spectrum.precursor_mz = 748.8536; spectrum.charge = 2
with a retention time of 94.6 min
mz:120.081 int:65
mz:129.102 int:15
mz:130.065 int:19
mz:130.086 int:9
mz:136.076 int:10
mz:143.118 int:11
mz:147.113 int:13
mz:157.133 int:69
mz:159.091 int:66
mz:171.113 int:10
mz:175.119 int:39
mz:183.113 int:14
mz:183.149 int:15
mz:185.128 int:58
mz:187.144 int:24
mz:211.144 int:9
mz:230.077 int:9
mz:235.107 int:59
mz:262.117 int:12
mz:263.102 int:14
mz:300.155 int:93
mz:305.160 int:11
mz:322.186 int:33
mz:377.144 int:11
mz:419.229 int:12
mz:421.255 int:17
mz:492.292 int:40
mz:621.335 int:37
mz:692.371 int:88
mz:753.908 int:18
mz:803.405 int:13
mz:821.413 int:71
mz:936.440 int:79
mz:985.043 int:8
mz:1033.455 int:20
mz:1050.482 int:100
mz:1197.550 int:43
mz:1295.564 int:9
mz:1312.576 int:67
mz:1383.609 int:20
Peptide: LADFNDEAEAVFR
Confidence: 0.99
Other possibilities: none close
Calculated mass: 1495.6943 Da
Matched intensity: 82%
Bond coverage: 12 of 12
Precursor neutral mass: 1495.693 Da
Matched peaks: 120.081 (imm(F)) | 143.118 (int(AV-28)) | 157.133 (a2) | 171.113 (int(AV)) | 175.119 (y1) | 185.128 (b2) | 230.077 (int(ND)) | 235.107 (int(DF-28)) | 262.117 (int(FN)) | 263.102 (int(DF)) | 300.155 (b3) | 305.160 (y2-17) | 322.186 (y2) | 377.144 (int(DFN)) | 421.255 (y3) | 492.292 (y4) | 621.335 (y5) | 692.371 (y6) | 803.405 (y7-18) | 821.413 (y7) | 936.440 (y8) | 1033.455 (y9-17) | 1050.482 (y9) | 1197.550 (y10) | 1312.576 (y11) | 1383.609 (y12)

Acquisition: The specimen is from Marchantia polymorpha. Proteolysis: trypsin. For these measurements the instrument was Orbitrap Exploris 480 and fragmentation was done by HCD.